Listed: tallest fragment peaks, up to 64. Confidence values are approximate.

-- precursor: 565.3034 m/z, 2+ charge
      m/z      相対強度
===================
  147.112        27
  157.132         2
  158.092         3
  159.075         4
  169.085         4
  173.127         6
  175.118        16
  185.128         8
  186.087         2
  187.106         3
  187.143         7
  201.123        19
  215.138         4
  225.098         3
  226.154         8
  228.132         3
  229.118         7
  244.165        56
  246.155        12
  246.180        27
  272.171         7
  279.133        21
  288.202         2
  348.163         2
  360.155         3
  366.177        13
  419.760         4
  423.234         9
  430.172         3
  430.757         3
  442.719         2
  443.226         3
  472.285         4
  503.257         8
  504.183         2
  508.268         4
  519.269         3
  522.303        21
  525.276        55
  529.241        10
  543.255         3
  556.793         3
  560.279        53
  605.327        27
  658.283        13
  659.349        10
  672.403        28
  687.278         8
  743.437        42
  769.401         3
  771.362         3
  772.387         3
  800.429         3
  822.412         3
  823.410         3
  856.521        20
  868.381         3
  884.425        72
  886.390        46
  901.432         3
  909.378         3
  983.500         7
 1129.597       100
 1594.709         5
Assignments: y1 (147.112), y2 (246.180), int DPF (360.155), b8²⁺ (442.719), b5 (525.276), precursor-NH3²⁺ (556.793), y5 (605.327), b7 (769.401), b8 (884.425), b9 (983.500), precursor (1129.597)
Ranking:
- RPVGDPFDVK	99%
Mods: none
Molecular formula: C51H80N14O15
Precursor error: -0.5 ppm
Matched intensity: 38%
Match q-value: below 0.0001
Protein's organism: Homo sapiens

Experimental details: The material is from Homo sapiens. Conditions of this sample: strain: HCT116; material: cells; treatment: doxorubicin and biotin; dose: doxorubicin 1 µM; biotin 50 µM; time: 24 h; medium: McCoy's 5A with dialyzed FBS; extract: streptavidin enrichment of biotinylated proteins. The enzyme used for digestion was trypsin. Instrument used: Q Exactive. These are deconvoluted peaks, so an ion of higher charge, the precursor included, can appear at its 1+ m/z.